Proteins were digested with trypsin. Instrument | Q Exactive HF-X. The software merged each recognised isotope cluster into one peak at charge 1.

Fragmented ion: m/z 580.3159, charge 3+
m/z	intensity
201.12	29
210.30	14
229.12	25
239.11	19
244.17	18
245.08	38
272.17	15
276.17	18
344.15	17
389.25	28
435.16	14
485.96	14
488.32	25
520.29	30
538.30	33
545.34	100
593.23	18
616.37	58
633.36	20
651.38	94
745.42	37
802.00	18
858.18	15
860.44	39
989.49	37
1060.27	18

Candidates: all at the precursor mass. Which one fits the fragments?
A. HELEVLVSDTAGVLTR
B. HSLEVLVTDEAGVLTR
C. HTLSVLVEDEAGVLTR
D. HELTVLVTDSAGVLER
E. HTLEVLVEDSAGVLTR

C. Match counts for b and y ions: 5 for A, 7 for B, 11 for C, 0 for D and 6 for E.

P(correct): 0.99
Labelled peaks: 276.17: y2, 389.25: y3, 488.32: y4, 545.34: y5, 616.37: y6, 745.42: y7, 860.44: y8, 989.49: y9, 239.11: b2, 538.30: b5, 651.38: b6, 520.29: b5-18, 633.36: b6-18, 201.12: internal-LS, 229.12: internal-VE, 245.08: internal-ED